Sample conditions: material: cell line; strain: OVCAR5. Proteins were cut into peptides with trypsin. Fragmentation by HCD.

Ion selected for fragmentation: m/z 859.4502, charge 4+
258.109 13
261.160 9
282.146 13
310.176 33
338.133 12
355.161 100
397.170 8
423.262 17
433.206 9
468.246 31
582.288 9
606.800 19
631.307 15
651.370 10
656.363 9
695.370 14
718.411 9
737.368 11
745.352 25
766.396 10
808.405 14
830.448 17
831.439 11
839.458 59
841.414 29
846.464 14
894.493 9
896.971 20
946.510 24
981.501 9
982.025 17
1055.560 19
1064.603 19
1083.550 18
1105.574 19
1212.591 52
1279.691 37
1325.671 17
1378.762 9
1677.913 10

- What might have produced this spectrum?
  YPELQNLPQELFAVDPTTVSQGLKDEVLYK (98%)

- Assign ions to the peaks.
  258.109,internal QE
261.160,internal LF
310.176,y2
355.161,internal PQE
423.262,y3
433.206,internal FAVD
468.246,internal PELQ
582.288,internal PELQN
631.307,b5
651.370,y5
695.370,internal PELQNL
745.352,b6
766.396,y6
830.448,y15-H2O²⁺
839.458,y15²⁺
841.414,b7-NH3
894.493,y7
896.971,y16²⁺
946.510,y17²⁺
982.025,y18²⁺
1055.560,y19²⁺
1064.603,y9
1083.550,b9
1212.591,b10
1279.691,y11
1325.671,b11
1378.762,y12
1677.913,y15